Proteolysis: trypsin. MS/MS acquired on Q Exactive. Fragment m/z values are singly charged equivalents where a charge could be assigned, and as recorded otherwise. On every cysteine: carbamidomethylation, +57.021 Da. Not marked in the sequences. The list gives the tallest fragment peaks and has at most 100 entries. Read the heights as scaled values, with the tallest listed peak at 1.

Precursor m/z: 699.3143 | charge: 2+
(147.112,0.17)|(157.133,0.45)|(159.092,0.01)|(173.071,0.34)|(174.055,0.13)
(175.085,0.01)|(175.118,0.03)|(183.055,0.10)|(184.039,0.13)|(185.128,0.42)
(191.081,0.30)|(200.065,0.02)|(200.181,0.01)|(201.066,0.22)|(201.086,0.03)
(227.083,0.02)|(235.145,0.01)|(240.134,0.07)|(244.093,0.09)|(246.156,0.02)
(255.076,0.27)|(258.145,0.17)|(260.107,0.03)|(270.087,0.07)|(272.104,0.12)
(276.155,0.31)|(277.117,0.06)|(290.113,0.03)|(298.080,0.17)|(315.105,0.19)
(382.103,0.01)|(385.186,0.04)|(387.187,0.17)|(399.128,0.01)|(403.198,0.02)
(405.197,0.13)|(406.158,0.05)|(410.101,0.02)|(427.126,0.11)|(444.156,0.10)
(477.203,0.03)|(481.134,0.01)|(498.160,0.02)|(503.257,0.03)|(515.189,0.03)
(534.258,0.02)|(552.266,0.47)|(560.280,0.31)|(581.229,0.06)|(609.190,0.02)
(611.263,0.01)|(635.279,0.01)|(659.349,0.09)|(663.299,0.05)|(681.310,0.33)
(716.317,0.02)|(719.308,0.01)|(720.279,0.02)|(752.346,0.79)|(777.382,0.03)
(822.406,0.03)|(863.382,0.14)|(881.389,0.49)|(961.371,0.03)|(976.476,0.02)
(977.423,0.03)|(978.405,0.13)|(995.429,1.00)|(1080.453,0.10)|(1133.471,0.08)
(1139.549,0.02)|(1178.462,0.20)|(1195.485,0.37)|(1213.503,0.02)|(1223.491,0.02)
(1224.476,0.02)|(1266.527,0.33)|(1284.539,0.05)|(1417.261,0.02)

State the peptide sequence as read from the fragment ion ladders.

The precursor at m/z 699.3143, charge 2+, has a neutral mass of 1396.614 Da.

y ladder as read from the C-terminus, with water plus a proton (19.018) as the base:
y1 147.112: +128.094 = K
y2 276.155: +129.043 = E
y3 405.197: +129.042 = E
y4 552.266: +147.069 = F
y5 681.310: +129.044 = E
y6 752.346: +71.036 = A
y7 881.389: +129.043 = E
y8 995.429: +114.040 = N
y? 1213.503: +218.074 = a gap that could be A + M(+15.99), or M + S
y? 1284.539: +71.036 = A
Intact peptide (MH+) less the final y ion: 113.08 = L/I

The b ions, taken from the N-terminus, build up from a proton (1.007):
b2 185.128: +184.121 = a gap that could be A + L/I
b? 403.198: +218.070 = a gap that could be A + M(+15.99), or M + S

Together the steps give LA<gap 218.070>NEAEFEEK, with each open stretch written as its mass. L = Leu or Ile.

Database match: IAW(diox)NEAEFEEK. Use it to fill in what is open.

218.070 = W(diox) (calculated 218.069)
Its calculated mass is 1396.615 Da, and the precursor gives 1396.614.

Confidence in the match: fairly confident, 90%
Marked peaks: y1 147.112 | a2 157.133 | imm(W) 159.092 | b2 185.128 | internal EA 201.086 | internal NE 244.093 | y2-H2O 258.145 | y2 276.155 | internal EF 277.117 | internal AW(diox) 290.113 | b3-H2O 385.186 | y3-H2O 387.187 | b3 403.198 | y3 405.197 | internal EFE 406.158 | y4-H2O 534.258 | y4 552.266 | y5-H2O 663.299 | y5 681.310 | y6 752.346 | y7-H2O 863.382 | y7 881.389 | y8-H2O 977.423 | y8-NH3 978.405 | y8 995.429 | y9-H2O 1195.485 | y9 1213.503 | y10-H2O 1266.527 | y10 1284.539